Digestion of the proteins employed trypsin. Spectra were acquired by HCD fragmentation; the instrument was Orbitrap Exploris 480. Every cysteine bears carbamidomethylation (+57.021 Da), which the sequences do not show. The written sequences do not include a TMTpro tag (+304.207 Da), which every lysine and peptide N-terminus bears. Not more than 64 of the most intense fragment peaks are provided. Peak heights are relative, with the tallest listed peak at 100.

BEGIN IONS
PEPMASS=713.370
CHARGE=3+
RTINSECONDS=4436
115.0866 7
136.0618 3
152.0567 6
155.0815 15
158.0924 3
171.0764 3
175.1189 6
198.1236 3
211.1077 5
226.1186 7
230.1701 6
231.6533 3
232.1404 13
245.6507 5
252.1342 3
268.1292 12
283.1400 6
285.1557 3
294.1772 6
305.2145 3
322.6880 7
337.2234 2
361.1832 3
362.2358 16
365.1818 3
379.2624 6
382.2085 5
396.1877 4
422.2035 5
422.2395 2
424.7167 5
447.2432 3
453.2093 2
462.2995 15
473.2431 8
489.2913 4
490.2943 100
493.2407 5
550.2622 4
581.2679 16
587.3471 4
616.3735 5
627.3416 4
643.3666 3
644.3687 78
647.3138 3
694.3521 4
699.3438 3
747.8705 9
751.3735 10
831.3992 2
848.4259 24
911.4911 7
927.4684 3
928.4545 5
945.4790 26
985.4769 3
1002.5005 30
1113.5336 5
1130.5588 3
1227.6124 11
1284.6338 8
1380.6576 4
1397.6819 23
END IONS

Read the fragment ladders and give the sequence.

The precursor ion (m/z 713.370, charge 3+) has a neutral mass of 2137.088 Da.

y series, read from the C-terminus, beginning at water plus a proton (19.018):
y1 175.1189: +156.1011 = R
y2 232.1404: +57.0215 = G
y3 361.1832: +129.0428 = E
y5 581.2679: +220.0847 = tentatively G + Y, order unknown
y6 694.3521: +113.0842 = L/I
y7 751.3735: +57.0214 = G
y8 848.4259: +97.0524 = P
y9 945.4790: +97.0531 = P
y10 1002.5005: +57.0215 = G
y11 1130.5588: +128.0583 = Q
y12 1227.6124: +97.0536 = P
y13 1284.6338: +57.0214 = G
y14 1397.6819: +113.0481 = P(+15.99)
MH+ exceeds the last y ion by 740.41, corresponding to a gap (residues unknown)

Starting from a proton (1.007), the b series reads from the N-terminus:
b1 362.2358: +361.2285 = G with the terminal +304.21
b2 490.2943: +128.0585 = Q
b3 587.3471: +97.0528 = P
b4 644.3687: +57.0216 = G
b 911.4911: +267.1224 = a gap (residues unknown)

Given the precursor mass, the b ion at 644.3687 and the y ion at 1397.6819 break bonds that are 97.05 apart: P

What the steps support is GQPGPP(+15.99)GPQGPPGL(220.0847 Da)EGR; they leave the rest open. Each L may be isoleucine.

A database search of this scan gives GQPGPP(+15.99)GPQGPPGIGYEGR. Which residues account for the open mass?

220.0847 = GY (calculated 220.085)
Calculated mass 2137.088 Da; observed 2137.088 Da.

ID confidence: fairly confident, 90%
Fragment assignments: [(155.0815, "internal PG"), (158.0924, "y1-NH3"), (171.0764, "internal P(+15.99)G"), (175.1189, "y1"), (198.1236, "internal QP-CO"), (211.1077, "internal PP(+15.99)"), (226.1186, "internal QP"), (232.1404, "y2"), (252.1342, "internal PGP"), (268.1292, "internal GPP(+15.99)"), (283.1400, "internal QPG"), (305.2145, "whole tag"), (361.1832, "y3"), (362.2358, "b1"), (365.1818, "internal PGPP(+15.99)"), (396.1877, "internal P(+15.99)GPQ"), (422.2035, "internal PGPP(+15.99)G"), (422.2395, "internal PPGIG"), (424.7167, "y8++"), (453.2093, "internal P(+15.99)GPQG"), (462.2995, "a2"), (473.2431, "y9++"), (490.2943, "b2"), (493.2407, "y10-NH3++"), (550.2622, "internal PP(+15.99)GPQG"), (581.2679, "y5"), (587.3471, "b3"), (616.3735, "a4"), (627.3416, "b4-NH3"), (644.3687, "b4"), (694.3521, "y6"), (699.3438, "y14++"), (747.8705, "y15++"), (751.3735, "y7"), (831.3992, "y8-NH3"), (848.4259, "y8"), (911.4911, "b7"), (927.4684, "y9-H2O"), (928.4545, "y9-NH3"), (945.4790, "y9"), (985.4769, "y10-NH3"), (1002.5005, "y10"), (1113.5336, "y11-NH3"), (1130.5588, "y11"), (1227.6124, "y12"), (1284.6338, "y13"), (1380.6576, "y14-NH3"), (1397.6819, "y14")]